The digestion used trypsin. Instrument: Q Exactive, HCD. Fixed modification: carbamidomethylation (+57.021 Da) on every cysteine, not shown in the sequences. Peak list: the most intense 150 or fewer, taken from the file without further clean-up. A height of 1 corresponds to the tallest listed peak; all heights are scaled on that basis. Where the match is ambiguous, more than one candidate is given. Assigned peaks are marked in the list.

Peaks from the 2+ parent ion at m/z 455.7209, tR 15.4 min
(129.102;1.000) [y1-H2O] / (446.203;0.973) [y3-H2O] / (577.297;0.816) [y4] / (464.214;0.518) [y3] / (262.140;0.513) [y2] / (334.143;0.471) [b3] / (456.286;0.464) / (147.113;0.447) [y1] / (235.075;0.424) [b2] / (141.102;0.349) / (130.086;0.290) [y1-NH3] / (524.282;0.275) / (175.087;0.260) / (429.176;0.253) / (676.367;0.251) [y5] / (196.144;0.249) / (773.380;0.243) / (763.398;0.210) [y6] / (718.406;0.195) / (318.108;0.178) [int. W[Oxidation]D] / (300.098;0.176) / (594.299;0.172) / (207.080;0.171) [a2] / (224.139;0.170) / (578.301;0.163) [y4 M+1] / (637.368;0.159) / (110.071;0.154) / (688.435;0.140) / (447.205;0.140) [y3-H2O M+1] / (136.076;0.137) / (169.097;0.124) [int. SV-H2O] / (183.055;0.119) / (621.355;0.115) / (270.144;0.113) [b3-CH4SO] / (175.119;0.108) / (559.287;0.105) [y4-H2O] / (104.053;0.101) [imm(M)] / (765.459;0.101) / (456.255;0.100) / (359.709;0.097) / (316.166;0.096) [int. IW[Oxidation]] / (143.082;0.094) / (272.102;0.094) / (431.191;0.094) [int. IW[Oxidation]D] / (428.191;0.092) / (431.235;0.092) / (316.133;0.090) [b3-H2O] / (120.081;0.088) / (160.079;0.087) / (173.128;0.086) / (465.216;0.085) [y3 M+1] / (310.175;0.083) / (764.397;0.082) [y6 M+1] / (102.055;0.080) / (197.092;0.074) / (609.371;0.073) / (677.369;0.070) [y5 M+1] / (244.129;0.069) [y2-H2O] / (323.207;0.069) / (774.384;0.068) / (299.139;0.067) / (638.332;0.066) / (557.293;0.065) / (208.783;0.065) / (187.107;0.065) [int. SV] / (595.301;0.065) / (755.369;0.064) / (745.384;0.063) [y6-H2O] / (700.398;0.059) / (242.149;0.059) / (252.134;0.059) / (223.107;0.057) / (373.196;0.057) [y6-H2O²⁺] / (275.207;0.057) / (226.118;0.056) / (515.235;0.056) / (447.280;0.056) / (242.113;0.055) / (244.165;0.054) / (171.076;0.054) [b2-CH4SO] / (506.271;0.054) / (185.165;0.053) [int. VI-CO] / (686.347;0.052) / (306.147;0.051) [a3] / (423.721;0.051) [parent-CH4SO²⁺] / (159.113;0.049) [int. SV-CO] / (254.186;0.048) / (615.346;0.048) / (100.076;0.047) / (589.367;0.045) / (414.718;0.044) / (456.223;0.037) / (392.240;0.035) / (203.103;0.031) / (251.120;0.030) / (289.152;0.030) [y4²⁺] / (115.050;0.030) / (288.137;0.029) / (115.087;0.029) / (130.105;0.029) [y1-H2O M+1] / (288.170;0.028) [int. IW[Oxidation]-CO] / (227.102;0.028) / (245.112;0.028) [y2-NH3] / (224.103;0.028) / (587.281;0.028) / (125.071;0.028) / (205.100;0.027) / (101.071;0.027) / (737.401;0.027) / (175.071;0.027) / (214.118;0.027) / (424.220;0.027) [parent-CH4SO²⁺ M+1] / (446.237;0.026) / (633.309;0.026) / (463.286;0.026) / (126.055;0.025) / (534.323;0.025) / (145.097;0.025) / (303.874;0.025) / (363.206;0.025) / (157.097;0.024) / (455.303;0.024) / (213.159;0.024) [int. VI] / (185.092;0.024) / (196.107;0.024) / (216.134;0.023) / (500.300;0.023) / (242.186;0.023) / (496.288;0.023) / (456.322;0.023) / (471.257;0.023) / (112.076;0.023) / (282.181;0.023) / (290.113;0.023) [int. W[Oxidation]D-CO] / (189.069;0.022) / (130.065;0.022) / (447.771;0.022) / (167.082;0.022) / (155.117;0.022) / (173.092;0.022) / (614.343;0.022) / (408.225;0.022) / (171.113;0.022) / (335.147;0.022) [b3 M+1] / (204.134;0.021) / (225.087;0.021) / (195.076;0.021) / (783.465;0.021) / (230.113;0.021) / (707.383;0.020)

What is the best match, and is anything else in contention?
  M[Oxidation]SVIW[Oxidation]DK	0.90

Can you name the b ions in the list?
b2 and b3.

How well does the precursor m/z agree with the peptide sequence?
The error is +0.7 ppm relative to the theoretical m/z of 455.7206.

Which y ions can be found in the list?
y1, y2, y3, y4, y5 and y6.

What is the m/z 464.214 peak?
The m/z 464.214 peak is y3, meaning the last 3 residues (WDK), charge 1+.